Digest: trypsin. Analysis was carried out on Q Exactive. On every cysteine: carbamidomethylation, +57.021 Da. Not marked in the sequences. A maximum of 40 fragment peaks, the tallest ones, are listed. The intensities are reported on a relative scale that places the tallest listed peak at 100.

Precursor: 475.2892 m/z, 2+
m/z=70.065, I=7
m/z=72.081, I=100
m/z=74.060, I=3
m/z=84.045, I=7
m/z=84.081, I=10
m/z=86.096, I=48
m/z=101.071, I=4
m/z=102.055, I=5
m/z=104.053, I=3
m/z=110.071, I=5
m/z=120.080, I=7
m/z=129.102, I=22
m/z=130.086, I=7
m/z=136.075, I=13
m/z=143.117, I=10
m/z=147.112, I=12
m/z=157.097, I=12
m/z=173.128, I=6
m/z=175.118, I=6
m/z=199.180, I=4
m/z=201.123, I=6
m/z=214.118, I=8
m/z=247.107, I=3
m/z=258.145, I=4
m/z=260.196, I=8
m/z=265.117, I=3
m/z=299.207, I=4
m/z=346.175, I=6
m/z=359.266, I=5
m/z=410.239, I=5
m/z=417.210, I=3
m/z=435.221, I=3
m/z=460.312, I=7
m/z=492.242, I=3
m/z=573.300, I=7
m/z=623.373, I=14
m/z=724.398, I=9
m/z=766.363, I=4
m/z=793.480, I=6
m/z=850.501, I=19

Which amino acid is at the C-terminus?
Lysine (K).

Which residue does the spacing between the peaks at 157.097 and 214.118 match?
Observed 57.021, residue mass 57.021, matched to glycine (G).

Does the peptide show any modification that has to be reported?
Negative.

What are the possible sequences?
1) VGGIYTVIK, 0.99

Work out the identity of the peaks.
147.112  y1+
260.196  y2+
359.266  y3+
460.312  y4+
623.373  y5+
793.480  y7+
850.501  y8+
157.097  b2+
214.118  b3+
130.086  y1-NH3+
573.300  b6-H2O+
129.102  a2+
173.128  internal TV-CO
201.123  internal TV
247.107  internal YT-H2O
265.117  internal YT
435.221  internal GIYT
72.081  imm(V)
74.060  imm(T)
84.081  imm(K-NH3)
86.096  imm(L/I)
136.075  imm(Y)

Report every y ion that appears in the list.
y1, y2, y3, y4, y5, y7 and y8.